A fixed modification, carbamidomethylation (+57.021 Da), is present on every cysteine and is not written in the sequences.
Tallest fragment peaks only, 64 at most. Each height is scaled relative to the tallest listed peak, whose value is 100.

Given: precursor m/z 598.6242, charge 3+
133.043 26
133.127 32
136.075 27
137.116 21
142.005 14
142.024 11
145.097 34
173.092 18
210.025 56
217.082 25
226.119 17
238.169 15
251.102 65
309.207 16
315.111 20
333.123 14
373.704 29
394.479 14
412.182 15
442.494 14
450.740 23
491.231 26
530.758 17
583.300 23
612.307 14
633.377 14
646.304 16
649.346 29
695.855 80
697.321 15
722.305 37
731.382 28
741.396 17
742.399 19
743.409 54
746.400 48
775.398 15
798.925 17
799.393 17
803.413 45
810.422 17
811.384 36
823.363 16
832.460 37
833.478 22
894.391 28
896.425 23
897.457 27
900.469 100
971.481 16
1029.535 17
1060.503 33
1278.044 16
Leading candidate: ATCAPQHGAPGPGPADASK[+4.0251] [99%]
Formula: C74H112[2H]4N24O26S | Source protein: Filamin-A (FLNA, P21333) | Residues: 2541-2559 | Organism: Homo sapiens
Explained peaks:
133.043,imm C(cam)
133.127,y1-H2O
145.097,a2
173.092,b2
226.119,int PQ
238.169,y2
309.207,y3
315.111,b3-H2O
333.123,b3
373.704,y8++
412.182,b8++
450.740,y10++
583.300,y13++
649.346,y7
695.855,y15++
731.382,y16++
746.400,y8
803.413,y9
811.384,y17++
823.363,b8
894.391,b9
900.469,y10

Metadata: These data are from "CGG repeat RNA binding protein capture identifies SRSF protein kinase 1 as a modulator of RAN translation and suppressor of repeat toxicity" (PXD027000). This one is from Homo sapiens. Recorded for this sample: strain: HEK293T; material: cells; extract: FLAG pull-down of PP7-tagged RNA. Cleavage enzyme: trypsin. Peptides were fragmented with HCD and the spectra were recorded on Orbitrap Fusion.